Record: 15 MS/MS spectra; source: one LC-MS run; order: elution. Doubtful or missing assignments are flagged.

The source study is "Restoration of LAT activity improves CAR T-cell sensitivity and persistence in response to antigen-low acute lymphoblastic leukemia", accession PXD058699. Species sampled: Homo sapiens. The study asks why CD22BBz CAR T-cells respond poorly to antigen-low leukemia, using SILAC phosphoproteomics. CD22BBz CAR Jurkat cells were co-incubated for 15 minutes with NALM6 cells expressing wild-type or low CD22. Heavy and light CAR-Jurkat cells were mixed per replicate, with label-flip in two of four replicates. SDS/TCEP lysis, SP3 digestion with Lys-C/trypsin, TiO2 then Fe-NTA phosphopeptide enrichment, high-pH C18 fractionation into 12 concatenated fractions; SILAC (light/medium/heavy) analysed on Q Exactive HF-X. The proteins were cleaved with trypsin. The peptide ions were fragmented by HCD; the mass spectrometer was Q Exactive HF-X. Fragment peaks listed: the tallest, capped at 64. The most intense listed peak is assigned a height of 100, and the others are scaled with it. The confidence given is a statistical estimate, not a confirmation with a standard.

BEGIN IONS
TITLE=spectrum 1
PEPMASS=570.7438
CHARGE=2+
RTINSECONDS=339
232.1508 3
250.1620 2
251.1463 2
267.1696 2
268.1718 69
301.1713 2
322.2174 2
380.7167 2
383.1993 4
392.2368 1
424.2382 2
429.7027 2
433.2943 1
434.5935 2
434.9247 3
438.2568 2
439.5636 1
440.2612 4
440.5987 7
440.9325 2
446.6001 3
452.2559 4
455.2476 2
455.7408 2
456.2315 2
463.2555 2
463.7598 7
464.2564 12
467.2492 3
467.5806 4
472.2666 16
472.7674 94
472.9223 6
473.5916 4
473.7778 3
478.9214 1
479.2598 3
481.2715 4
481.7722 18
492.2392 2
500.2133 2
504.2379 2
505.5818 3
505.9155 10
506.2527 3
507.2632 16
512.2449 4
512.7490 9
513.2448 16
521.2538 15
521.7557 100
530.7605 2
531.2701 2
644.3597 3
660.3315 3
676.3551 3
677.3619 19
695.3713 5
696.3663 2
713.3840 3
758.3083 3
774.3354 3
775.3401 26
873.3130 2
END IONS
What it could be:
#1 S(ph)R(+6)S(ph)K(+4)EDSR(+6) (prob. 99%)
Monoisotopic mass: 1139.4714 Da; Residues whose order the peaks leave open: S1-S3, S7-R8
Assignments: 268.17 is y2, 383.20 is y3, 512.24 is y4, 644.36 is y5, 873.31 is b6, 250.16 is y2-H2O, 251.15 is y2-NH3, 713.38 is y6-H3PO4, 438.26 is y7-H3PO4^2, 232.15 is b2-H3PO4, 531.27 is b4-H3PO4, 775.34 is b6-H3PO4, 521.76 is parent-H3PO4^2

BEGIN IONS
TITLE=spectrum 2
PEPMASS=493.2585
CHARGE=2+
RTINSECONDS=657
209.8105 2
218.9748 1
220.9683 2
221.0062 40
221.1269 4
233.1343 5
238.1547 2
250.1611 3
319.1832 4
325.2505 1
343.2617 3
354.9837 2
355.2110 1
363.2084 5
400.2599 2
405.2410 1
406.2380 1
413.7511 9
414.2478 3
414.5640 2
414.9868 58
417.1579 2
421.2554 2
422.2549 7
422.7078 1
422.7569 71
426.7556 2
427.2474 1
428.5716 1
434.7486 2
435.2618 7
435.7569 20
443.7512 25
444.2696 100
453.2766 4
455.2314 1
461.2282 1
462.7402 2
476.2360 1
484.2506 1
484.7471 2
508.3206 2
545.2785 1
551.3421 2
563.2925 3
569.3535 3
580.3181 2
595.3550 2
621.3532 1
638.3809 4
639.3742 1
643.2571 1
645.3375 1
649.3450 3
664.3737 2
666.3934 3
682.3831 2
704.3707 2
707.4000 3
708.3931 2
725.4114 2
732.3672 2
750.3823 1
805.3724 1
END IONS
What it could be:
#1 SR(+6)S(ph)PER(+6)R(+6) (prob. 45%)
#2 none of these (prob. 55%)
Assignments: 343.26 is y2, 569.35 is y4, 250.16 is b2, 417.16 is b3, 643.26 is b5, 805.37 is b6, 325.25 is y2-H2O, 551.34 is y4-H2O, 638.38 is y5-H3PO4, 233.13 is b2-NH3, 319.18 is b3-H3PO4, 545.28 is b5-H3PO4, 707.40 is b6-H3PO4, 444.27 is parent-H3PO4^2, 484.25 is parent-H2O^2, 484.75 is parent-NH3^2

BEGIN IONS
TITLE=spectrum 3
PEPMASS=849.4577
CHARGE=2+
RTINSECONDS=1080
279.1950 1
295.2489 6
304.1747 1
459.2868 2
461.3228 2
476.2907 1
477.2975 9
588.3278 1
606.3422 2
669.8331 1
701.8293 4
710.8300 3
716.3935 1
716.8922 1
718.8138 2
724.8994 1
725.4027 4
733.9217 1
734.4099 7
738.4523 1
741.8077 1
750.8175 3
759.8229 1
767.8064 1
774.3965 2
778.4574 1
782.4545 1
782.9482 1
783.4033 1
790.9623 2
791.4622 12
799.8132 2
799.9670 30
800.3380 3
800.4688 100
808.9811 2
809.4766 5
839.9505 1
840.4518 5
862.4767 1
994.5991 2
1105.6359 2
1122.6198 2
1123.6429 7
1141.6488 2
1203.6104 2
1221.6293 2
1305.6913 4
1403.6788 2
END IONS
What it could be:
#1 R(+6)K(+4)PSNAS(ph)EK(+4)EPTQK(+4) (prob. 45%)
#2 R(+6)K(+4)PS(ph)NASEK(+4)EPTQK(+4) (prob. 40%)
The fragments leave the site open.
Assignments for the first candidate: 279.20 is y2, 477.30 is y4, 606.34 is y5, 738.45 is y6, 1403.68 is y12, 295.25 is b2, 1221.63 is b10, 774.40 is b13^2, 459.29 is y4-H2O, 588.33 is y5-H2O, 1305.69 is y12-H3PO4, 461.32 is b4-H2O, 862.48 is b8-H3PO4, 994.60 is b9-H3PO4, 1123.64 is b10-H3PO4, 1203.61 is b10-H2O, 725.40 is b13-H3PO4^2, 800.47 is parent-H3PO4^2, 840.45 is parent-H2O^2

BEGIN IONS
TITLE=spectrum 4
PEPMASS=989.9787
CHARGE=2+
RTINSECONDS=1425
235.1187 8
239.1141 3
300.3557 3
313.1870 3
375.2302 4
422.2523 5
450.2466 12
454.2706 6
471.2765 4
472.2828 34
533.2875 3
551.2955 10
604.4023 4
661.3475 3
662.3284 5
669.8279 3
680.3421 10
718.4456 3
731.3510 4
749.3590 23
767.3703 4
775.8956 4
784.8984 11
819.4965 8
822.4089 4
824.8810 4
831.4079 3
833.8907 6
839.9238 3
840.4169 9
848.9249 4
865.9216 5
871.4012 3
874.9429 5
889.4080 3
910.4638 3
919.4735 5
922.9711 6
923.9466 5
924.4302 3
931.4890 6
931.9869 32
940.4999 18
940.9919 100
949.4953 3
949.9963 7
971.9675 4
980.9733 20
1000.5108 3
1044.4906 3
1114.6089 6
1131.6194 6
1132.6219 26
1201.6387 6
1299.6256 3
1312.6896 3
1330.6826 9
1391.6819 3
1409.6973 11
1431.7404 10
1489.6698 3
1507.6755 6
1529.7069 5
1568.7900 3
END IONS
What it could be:
#1 ALQHTES(ph)PSETNK(+4)PHSK(+4) (prob. 90%)
#2 ALQHTESPS(ph)ETNK(+4)PHSK(+4) (prob. 5%)
The fragments leave the site open.
Monoisotopic mass: 1977.9397 Da; Residues whose order the peaks leave open: A1-Q3, P8-E10, S16-K17
Assignments for the first candidate: 375.23 is y3, 472.28 is y4, 604.40 is y5, 718.45 is y6, 819.50 is y7, 1132.62 is y10, 1299.63 is y11, 1529.71 is y13, 833.89 is y14^2, 313.19 is b3, 450.25 is b4, 551.30 is b5, 680.34 is b6, 1507.68 is b13, 871.40 is b15^2, 454.27 is y4-H2O, 1114.61 is y10-H2O, 1201.64 is y11-H3PO4, 1330.68 is y12-H3PO4, 1431.74 is y13-H3PO4, 1568.79 is y14-H3PO4, 784.90 is y14-H3PO4^2, 824.88 is y14-H2O^2, 848.92 is y15-H3PO4^2, 889.41 is y15-NH3^2, 533.29 is b5-H2O, 662.33 is b6-H2O, 749.36 is b7-H3PO4, 1409.70 is b13-H3PO4, 1489.67 is b13-H2O, 822.41 is b15-H3PO4^2, 865.92 is b16-H3PO4^2, 422.25 is a4, 940.99 is parent-H3PO4^2, 980.97 is parent-H2O^2, 235.12 is internal-PH, 239.11 is internal-HT, 661.35 is internal-PSETNK(+4)

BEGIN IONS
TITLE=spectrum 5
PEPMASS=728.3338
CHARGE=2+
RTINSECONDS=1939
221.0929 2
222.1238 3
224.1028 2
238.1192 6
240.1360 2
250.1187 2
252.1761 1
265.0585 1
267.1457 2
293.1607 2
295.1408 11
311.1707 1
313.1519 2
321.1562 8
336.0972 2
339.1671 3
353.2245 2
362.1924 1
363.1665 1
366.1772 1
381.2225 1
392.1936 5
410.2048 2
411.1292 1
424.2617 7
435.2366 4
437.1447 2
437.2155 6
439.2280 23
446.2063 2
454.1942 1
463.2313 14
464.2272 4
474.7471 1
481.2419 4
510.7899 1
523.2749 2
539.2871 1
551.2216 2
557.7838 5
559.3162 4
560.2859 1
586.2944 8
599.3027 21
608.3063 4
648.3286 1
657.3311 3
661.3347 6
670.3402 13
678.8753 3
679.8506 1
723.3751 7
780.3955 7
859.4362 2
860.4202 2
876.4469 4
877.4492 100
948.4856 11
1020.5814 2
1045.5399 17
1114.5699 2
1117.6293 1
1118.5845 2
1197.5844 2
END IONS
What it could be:
#1 AATS(ph)PAPGPSDATAR(+6) (prob. 98%)
Monoisotopic mass: 1454.6498 Da; Residues whose order the peaks leave open: A1-S4, P9-S10, A14-R15
Assignments: 252.18 is y2, 353.22 is y3, 424.26 is y4, 539.29 is y5, 723.38 is y7, 362.19 is y7^2, 780.40 is y8, 877.45 is y9, 439.23 is y9^2, 948.49 is y10, 474.75 is y10^2, 1045.54 is y11, 523.27 is y11^2, 411.13 is b4, 608.31 is y6-H2O, 859.44 is y9-H2O, 860.42 is y9-NH3, 1114.57 is y12-H3PO4, 557.78 is y12-H3PO4^2, 313.15 is b4-H3PO4, 410.20 is b5-H3PO4, 481.24 is b6-H3PO4, 265.06 is internal-S(ph)P, 336.10 is internal-S(ph)PA, 339.17 is internal-PGPS, 437.14 is internal-ATS(ph)P, 454.19 is internal-PGPSD

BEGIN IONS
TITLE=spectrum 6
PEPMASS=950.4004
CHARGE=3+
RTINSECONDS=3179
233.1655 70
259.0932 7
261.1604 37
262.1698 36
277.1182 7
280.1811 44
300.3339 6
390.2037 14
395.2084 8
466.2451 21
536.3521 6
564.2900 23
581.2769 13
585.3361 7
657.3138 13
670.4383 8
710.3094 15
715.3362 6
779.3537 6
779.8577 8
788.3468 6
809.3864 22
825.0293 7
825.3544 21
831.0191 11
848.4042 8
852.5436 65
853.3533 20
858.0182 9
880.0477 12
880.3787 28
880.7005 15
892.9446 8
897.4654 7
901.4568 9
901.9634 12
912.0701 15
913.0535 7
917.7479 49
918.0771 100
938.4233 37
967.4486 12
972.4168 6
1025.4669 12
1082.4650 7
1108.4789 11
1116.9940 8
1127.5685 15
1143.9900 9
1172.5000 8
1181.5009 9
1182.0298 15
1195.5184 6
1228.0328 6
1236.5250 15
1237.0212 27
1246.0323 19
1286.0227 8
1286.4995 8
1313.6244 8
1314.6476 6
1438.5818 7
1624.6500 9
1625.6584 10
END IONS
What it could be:
#1 LFEES(ph)DDK(+4)EDEDADGK(+4)EVEDADEK(+4) (prob. 99%)
Monoisotopic mass: 2848.1725 Da; Residues whose order the peaks leave open: L1-F2, E4-S5, K8-D10, E11-D12, A13-D14, G15-K16, E23-K24
Assignments: 280.18 is y2, 395.21 is y3, 466.25 is y4, 581.28 is y5, 710.31 is y6, 809.39 is y7, 938.42 is y8, 1127.57 is y10, 564.29 is y10^2, 1313.62 is y12, 657.31 is y12^2, 779.35 is y14^2, 967.45 is y17^2, 1082.47 is y19^2, 261.16 is b2, 390.20 is b3, 262.17 is y2-H2O, 1116.99 is y20-H3PO4^2, 1181.50 is y21-H3PO4^2, 1246.03 is y22-H3PO4^2, 1286.02 is y22-H2O^2, 1286.50 is y22-NH3^2, 1438.58 is b12-H3PO4, 1624.65 is b14-H3PO4, 1236.53 is b22-H3PO4^2, 233.17 is a2, 917.75 is parent-H3PO4^3, 259.09 is internal-EE, 277.12 is internal-FE, 779.86 is y14^2+i, 918.08 is parent-H3PO4^3+i, 1237.02 is b22-H3PO4^2+i, 1625.66 is b14-H3PO4+i

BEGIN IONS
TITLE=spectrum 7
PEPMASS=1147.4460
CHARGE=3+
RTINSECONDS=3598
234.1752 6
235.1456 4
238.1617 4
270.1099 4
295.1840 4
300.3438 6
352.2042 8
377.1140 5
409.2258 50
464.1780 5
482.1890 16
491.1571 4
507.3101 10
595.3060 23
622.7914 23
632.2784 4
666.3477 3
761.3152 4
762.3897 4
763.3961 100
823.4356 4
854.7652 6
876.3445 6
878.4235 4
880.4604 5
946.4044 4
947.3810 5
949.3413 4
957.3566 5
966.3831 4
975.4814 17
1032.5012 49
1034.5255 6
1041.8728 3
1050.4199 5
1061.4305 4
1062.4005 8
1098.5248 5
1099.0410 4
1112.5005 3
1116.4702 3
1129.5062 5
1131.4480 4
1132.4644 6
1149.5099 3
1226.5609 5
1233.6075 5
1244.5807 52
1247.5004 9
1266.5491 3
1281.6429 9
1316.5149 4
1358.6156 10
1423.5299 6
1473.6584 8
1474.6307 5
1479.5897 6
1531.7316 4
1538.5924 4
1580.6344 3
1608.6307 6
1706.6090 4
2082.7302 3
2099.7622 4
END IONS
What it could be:
#1 GQPGPNHEEDADS(ph)YENM(ox)DNPDGPDPAWGGGGR(+6) (prob. 99%)
Monoisotopic mass: 3439.3053 Da; Residues whose order the peaks leave open: G1-E9, S13-E15, N16-M17, P20-D21, G31-R32
Assignments: 238.16 is y2, 295.18 is y3, 352.20 is y4, 409.23 is y5, 595.31 is y6, 666.35 is y7, 763.40 is y8, 878.42 is y9, 975.48 is y10, 1032.50 is y11, 1244.58 is y13, 622.79 is y13^2, 1358.62 is y14, 1473.66 is y15, 946.40 is b9, 1061.43 is b10, 1132.46 is b11, 1247.50 is b12, 1706.61 is b15, 2082.73 is b18, 1041.87 is b18^2, 1423.53 is b26^2, 1129.51 is y12-H2O, 1226.56 is y13-H2O, 1316.51 is b13-H3PO4, 1479.59 is b14-H3PO4, 1608.63 is b15-H3PO4, 270.11 is internal-PDG, 377.11 is internal-NM(ox)D, 482.19 is internal-PDGPD, 491.16 is internal-NM(ox)DN, 632.28 is internal-PGPNHE

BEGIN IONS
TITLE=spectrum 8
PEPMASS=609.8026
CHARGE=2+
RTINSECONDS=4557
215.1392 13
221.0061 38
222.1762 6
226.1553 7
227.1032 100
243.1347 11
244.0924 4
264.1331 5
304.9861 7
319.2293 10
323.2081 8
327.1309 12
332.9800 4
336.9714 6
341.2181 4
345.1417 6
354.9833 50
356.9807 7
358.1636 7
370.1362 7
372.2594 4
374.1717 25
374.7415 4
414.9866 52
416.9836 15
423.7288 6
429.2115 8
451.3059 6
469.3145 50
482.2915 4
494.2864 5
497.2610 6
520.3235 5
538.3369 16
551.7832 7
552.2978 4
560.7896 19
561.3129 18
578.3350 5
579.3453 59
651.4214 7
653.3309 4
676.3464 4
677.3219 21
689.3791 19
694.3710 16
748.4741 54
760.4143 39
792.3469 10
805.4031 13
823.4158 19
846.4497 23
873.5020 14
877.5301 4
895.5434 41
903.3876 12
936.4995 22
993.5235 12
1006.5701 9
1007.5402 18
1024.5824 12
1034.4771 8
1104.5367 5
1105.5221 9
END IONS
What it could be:
#1 IAIEDPYS(ph)VK(+4) (prob. 99%)
Monoisotopic mass: 1217.5883 Da; Residues whose order the peaks leave open: I3-E4, P6-K10
Assignments: 677.32 is y5, 792.35 is y6, 1034.48 is y8, 1105.52 is y9, 319.23 is y3-H3PO4, 482.29 is y4-H3PO4, 579.35 is y5-H3PO4, 694.37 is y6-H3PO4, 823.42 is y7-H3PO4, 903.39 is y7-H2O, 936.50 is y8-H3PO4, 1007.54 is y9-H3PO4, 358.16 is internal-IED

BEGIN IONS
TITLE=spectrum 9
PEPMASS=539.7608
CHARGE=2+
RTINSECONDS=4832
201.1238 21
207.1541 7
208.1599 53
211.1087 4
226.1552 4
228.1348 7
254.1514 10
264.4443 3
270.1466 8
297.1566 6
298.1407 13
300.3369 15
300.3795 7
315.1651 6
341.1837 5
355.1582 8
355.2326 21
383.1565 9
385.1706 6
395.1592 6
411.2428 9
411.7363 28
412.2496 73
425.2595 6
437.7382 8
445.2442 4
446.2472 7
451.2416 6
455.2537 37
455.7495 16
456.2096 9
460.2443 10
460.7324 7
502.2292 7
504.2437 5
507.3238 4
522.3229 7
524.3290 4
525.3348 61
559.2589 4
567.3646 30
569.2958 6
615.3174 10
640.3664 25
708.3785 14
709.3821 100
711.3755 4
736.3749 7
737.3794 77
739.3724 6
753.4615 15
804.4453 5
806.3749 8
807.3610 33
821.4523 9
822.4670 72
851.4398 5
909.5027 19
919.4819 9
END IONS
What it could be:
#1 ASLS(ph)DIGFGK(+4) (prob. 99%)
Monoisotopic mass: 1077.5045 Da; Residues whose order the peaks leave open: G9-K10
Assignments: 208.16 is y2, 355.23 is y3, 412.25 is y4, 525.33 is y5, 640.37 is y6, 807.36 is y7, 460.73 is y8^2, 504.24 is y9^2, 709.38 is y7-H3PO4, 822.47 is y8-H3PO4, 411.74 is y8-H3PO4^2, 909.50 is y9-H3PO4, 455.25 is y9-H3PO4^2, 254.15 is b3-H2O, 341.18 is b4-H3PO4, 456.21 is b5-H3PO4, 569.30 is b6-H3PO4, 201.12 is internal-SL

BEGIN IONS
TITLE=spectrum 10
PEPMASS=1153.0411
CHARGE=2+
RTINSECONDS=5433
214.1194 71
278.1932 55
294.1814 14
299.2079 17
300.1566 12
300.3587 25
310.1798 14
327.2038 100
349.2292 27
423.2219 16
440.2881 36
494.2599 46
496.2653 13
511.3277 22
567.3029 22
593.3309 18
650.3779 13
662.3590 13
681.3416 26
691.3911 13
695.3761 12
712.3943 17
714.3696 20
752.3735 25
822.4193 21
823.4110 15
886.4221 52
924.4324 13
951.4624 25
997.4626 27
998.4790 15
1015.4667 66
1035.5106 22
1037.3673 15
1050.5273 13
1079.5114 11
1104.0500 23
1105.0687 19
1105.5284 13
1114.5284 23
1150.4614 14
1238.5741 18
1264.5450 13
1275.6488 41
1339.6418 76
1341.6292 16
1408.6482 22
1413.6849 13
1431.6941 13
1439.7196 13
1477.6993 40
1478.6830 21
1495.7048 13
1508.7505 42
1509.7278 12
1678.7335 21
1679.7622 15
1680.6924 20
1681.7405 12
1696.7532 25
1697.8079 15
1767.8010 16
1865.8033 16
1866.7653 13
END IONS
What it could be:
#1 NVLLANSSS(ph)PQVEGDFAM(ox)APR(+6) (prob. 95%)
#2 NVLLANSS(ph)SPQVEGDFAM(ox)APR(+6) (prob. 5%)
The fragments leave the site open.
Monoisotopic mass: 2304.0553 Da; Residues whose order the peaks leave open: N1-V2, S8-S9, P10-Q11, G14-D15, P20-R21
Assignments for the first candidate: 278.19 is y2, 349.23 is y3, 496.27 is y4, 567.30 is y5, 714.37 is y6, 886.42 is y8, 1015.47 is y9, 1114.53 is y10, 1339.64 is y12, 1680.69 is y15, 1865.80 is y17, 214.12 is b2, 327.20 is b3, 440.29 is b4, 511.33 is b5, 712.39 is b7, 650.38 is y6-CH4SO, 822.42 is y8-CH4SO, 951.46 is y9-CH4SO, 997.46 is y9-H2O, 1050.53 is y10-CH4SO, 1275.65 is y12-CH4SO, 1408.65 is y13-H3PO4, 1495.70 is y14-H3PO4, 1696.75 is y16-H3PO4, 1767.80 is y17-H3PO4, 310.18 is b3-NH3, 695.38 is b7-NH3, 299.21 is a3, 1104.05 is parent-H3PO4^2

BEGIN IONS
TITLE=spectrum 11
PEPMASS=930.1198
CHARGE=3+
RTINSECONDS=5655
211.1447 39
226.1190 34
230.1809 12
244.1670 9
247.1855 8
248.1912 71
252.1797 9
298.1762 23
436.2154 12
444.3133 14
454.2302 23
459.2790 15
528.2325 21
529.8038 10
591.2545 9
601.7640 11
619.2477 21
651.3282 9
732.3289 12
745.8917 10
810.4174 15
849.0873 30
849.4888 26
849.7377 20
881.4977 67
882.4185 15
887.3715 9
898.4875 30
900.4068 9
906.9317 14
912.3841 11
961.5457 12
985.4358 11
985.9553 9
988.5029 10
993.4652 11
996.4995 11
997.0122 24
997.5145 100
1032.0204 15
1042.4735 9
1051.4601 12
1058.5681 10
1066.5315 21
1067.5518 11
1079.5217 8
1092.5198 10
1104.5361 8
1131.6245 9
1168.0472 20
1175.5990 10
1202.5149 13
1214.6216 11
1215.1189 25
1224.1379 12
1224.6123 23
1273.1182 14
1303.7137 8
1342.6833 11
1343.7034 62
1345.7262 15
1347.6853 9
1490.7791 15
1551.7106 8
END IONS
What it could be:
#1 GSVPLSSS(ph)PPATHFPDETEITNPVPK(+4) (prob. 80%)
#2 none of these (prob. 20%)
Assignments: 248.19 is y2, 444.31 is y4, 1131.62 is y10, 1343.70 is y12, 1490.78 is y13, 745.89 is y13^2, 997.51 is y18^2, 1168.05 is y21^2, 1273.12 is y23^2, 230.18 is y2-H2O, 988.50 is y18-H2O^2, 1032.02 is y19-H3PO4^2, 1175.60 is y22-H3PO4^2, 1224.14 is y23-H3PO4^2, 226.12 is b3-H2O, 1042.47 is b11-H2O, 1347.69 is b14-H3PO4, 298.18 is internal-PLS, 651.33 is internal-PPATHF

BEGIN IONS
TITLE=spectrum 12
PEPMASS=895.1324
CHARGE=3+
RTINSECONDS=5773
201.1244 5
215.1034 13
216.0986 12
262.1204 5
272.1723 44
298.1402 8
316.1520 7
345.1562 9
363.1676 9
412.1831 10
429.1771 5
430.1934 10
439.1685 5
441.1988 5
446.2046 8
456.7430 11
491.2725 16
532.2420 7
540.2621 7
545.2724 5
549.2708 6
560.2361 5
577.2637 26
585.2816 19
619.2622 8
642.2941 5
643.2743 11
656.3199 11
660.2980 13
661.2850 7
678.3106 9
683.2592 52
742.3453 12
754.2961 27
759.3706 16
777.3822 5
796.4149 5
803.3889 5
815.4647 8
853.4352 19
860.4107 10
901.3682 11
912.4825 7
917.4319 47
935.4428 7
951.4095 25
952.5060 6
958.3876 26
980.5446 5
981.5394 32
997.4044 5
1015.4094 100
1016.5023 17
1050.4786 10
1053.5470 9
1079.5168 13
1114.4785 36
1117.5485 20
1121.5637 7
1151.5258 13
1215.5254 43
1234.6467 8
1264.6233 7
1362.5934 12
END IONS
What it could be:
#1 TSNTLEK(+4)DLDLLASVPS(ph)PSSSGSR(+6)K(+4) (prob. 55%)
#2 none of these (prob. 45%)
Assignments: 815.46 is y8, 1079.52 is y10, 540.26 is y10^2, 1121.56 is b10, 1234.65 is b11, 981.54 is y10-H3PO4, 491.27 is y10-H3PO4^2

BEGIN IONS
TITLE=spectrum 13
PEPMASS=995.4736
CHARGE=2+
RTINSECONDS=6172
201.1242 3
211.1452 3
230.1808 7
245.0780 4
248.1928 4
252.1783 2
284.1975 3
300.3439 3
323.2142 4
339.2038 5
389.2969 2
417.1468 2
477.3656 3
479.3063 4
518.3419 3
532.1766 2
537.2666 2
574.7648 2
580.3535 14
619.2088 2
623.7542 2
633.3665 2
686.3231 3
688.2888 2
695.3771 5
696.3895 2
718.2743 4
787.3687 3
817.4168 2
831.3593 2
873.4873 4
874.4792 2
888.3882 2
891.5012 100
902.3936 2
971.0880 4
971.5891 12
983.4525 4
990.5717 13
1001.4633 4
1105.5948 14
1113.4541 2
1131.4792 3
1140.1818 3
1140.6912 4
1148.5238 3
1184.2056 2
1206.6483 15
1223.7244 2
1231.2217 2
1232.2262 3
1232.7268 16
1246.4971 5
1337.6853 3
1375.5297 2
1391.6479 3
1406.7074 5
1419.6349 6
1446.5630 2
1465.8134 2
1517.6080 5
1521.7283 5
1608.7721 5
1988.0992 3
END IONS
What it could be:
#1 GLLSDS(ph)MTDVPVDTGVAAR(+6) (prob. 95%)
#2 GLLS(ph)DSMTDVPVDTGVAAR(+6) (prob. 5%)
The fragments leave the site open.
Monoisotopic mass: 1988.9222 Da; Residues whose order the peaks leave open: G1-L3, S4-S6, P11-V12, G15-V16, A18-R19
Assignments for the first candidate: 252.18 is y2, 323.21 is y3, 479.31 is y5, 580.35 is y6, 695.38 is y7, 891.50 is y9, 990.57 is y10, 1105.59 is y11, 1206.65 is y12, 1337.69 is y13, 284.20 is b3, 873.49 is y9-H2O, 874.48 is y9-NH3, 1406.71 is y14-H3PO4, 1521.73 is y15-H3PO4, 1608.77 is y16-H3PO4, 686.32 is b7-H3PO4, 787.37 is b8-H3PO4, 902.39 is b9-H3PO4, 1001.46 is b10-H3PO4, 201.12 is internal-LS

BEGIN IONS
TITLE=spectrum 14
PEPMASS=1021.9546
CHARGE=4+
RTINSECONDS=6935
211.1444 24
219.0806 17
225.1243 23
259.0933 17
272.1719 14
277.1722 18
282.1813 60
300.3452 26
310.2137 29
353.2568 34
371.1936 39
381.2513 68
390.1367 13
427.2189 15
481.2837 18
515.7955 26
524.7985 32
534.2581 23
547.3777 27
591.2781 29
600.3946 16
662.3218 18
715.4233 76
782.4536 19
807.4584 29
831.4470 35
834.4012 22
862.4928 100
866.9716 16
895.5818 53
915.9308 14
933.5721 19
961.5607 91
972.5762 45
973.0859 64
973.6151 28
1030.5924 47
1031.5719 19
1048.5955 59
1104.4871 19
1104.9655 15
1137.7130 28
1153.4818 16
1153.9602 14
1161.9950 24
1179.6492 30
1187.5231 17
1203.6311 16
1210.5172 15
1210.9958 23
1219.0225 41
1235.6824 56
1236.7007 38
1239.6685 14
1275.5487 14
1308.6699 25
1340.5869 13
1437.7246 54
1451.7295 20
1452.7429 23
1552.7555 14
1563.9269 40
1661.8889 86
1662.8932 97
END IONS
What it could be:
#1 NR(+6)PLLDFVSMEELNDM(ox)DDYDS(ph)EDDNDWR(+6)PTVVK(+4) (prob. 99%)
Monoisotopic mass: 4083.7732 Da; Residues whose order the peaks leave open: N1-R2, P3-L5, L13-N14, M16-D23, D24-D26, W27-R28, P29-K33
Assignments: 547.38 is y5, 895.58 is y7, 1239.67 is y10, 1153.48 is y18^2, 1211.00 is y19^2, 277.17 is b2, 600.39 is b5, 715.42 is b6, 862.49 is b7, 961.56 is b8, 481.28 is b8^2, 1048.60 is b9, 524.80 is b9^2, 1179.65 is b10, 1308.67 is b11, 1437.72 is b12, 1552.76 is y13-H3PO4, 834.40 is y14-H3PO4^2, 915.93 is y15-H3PO4^2, 1104.49 is y18-H3PO4^2, 1162.00 is y19-H3PO4^2, 1219.02 is y20-H3PO4^2, 1275.55 is y21-H3PO4^2, 1030.59 is b9-H2O, 1031.57 is b9-NH3, 515.80 is b9-H2O^2, 933.57 is a8, 211.14 is internal-PL, 219.08 is internal-SM, 259.09 is internal-EE, 390.14 is internal-MEE

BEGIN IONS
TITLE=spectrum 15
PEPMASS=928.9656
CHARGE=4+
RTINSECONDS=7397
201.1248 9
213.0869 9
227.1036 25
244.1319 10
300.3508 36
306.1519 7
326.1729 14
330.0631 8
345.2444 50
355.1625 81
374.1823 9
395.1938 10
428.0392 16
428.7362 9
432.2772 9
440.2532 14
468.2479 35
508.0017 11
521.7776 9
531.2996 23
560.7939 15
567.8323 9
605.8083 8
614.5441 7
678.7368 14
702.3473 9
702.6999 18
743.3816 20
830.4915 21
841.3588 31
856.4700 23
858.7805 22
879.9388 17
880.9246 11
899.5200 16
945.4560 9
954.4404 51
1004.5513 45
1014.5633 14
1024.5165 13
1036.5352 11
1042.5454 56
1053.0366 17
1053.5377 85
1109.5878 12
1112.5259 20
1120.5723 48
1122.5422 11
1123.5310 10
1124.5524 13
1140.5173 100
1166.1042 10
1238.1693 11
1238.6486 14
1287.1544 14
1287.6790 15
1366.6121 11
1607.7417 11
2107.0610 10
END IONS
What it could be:
#1 LDR(+6)AS(ph)PDLWPEQLPGVAEFAASFK(+4)S(ph)PITSSPPK(+4) (prob. 85%)
#2 LDR(+6)AS(ph)PDLWPEQLPGVAEFAAS(ph)FK(+4)SPITSSPPK(+4) (prob. 5%)
The fragments leave the site open.
Monoisotopic mass: 3711.8174 Da; Residues whose order the peaks leave open: L1-D7, Q12-L13, P14-S25, P26-S29, P31-K33
Assignments for the first candidate: 345.24 is y3, 432.28 is y4, 830.49 is y8, 1053.54 is y20^2, 702.70 is y20^3, 1238.65 is y23^2, 1287.15 is y24^2, 841.36 is b7, 954.44 is b8, 1140.52 is b9, 1366.61 is b11, 1607.74 is b13, 1123.53 is b30^3, 899.52 is y9-H3PO4, 1004.55 is y20-H3PO4^2, 1238.17 is y24-H3PO4^2, 531.30 is b5-H3PO4, 743.38 is b7-H3PO4, 856.47 is b8-H3PO4, 428.74 is b8-H3PO4^2, 1042.55 is b9-H3PO4, 521.78 is b9-H3PO4^2, 201.12 is a2, 1112.53 is a9, 213.09 is internal-PD, 227.10 is internal-PE, 326.17 is internal-PDL, 355.16 is internal-PEQ, 468.25 is internal-PEQL